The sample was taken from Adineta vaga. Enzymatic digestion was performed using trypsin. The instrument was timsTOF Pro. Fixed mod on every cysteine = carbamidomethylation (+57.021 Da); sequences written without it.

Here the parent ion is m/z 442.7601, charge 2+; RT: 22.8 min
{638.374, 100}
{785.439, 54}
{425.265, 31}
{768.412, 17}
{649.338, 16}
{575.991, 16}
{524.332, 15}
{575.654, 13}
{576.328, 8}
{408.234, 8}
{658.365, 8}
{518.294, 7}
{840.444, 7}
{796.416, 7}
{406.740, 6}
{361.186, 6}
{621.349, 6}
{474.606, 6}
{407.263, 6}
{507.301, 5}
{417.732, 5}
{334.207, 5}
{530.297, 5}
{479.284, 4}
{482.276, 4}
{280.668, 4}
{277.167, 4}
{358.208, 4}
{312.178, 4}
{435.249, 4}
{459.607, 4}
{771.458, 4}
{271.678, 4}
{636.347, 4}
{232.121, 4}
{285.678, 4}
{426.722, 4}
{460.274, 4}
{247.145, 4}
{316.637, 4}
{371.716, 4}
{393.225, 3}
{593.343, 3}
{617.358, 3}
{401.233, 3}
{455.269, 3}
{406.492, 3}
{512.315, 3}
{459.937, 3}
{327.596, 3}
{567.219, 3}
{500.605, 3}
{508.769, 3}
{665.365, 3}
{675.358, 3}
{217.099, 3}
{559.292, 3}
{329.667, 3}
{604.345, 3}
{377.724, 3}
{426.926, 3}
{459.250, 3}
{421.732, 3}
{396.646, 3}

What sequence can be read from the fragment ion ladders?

Since the precursor at m/z 442.7601 has charge 2+, its neutral mass is 883.506 Da.

Reading from the C-terminal end, the y series starts at water plus a proton (19.018):
y2 312.178: +293.160 = possibly H + R
y3 425.265: +113.087 = L/I
y4 524.332: +99.067 = V
y5 638.374: +114.042 = N
y6 785.439: +147.065 = F
The gap from the last y ion to the whole peptide (MH+) is 99.07, which corresponds to V

b series | from N-terminus | start H+ (1.007):
b2 247.145: +246.138 = possibly F + V
b3 361.186: +114.041 = N

Putting the steps together: VFNVL[gap 293.160]. This is not a full sequence. Each L may be isoleucine.

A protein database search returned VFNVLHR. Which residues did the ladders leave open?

293.160 Da is HR, whose residues add up to 293.160.
The whole peptide comes to 883.503 Da, against 883.506 measured.

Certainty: almost certain, 99%
Identified fragments: 247.145 = b2 | 312.178 = y2 | 361.186 = b3 | 393.225 = y6^2+ | 408.234 = y3-17 | 425.265 = y3 | 507.301 = y4-17 | 524.332 = y4 | 621.349 = y5-17 | 638.374 = y5 | 768.412 = y6-17 | 785.439 = y6